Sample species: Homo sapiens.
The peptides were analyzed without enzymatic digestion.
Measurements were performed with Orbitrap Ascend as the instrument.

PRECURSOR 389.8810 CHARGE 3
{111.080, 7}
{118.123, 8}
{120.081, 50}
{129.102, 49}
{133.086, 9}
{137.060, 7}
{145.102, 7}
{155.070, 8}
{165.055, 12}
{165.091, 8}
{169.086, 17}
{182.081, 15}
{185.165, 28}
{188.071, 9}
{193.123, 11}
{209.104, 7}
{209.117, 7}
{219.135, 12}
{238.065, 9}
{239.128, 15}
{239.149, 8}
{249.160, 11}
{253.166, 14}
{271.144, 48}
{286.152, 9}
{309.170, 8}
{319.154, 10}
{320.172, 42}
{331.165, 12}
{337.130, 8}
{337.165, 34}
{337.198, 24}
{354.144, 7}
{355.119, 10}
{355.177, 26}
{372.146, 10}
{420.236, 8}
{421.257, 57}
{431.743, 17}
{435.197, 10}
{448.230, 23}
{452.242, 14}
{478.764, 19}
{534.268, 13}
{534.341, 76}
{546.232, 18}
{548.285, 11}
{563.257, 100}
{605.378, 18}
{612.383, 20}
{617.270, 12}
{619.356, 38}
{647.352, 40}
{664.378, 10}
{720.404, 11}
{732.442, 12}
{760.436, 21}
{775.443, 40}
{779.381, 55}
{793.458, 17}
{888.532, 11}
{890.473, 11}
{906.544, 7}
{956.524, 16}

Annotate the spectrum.
- 421.257: y3
- 534.341: y4
- 605.378: y5
- 720.404: y6
- 320.172: b2
- 448.230: b3
- 563.257: b4
- 452.242: b7^2
- 546.232: b4-17
- 617.270: b5-17
- 420.236: a3
- 120.081: Imm-F

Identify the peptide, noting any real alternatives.
- RYQDAIRVF (confidence 99%)

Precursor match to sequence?
m/z calculated: 389.8805. Resulting error: +1.3 ppm.

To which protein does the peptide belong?
Eukaryotic translation initiation factor 3 subunit L (EIF3L, Q9Y262), residues 328 to 336.

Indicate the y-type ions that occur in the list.
y3, y4, y5 and y6.

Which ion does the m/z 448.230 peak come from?
The signal at m/z 448.230 corresponds to b3, namely the first 3 residues (RYQ), charge 1+.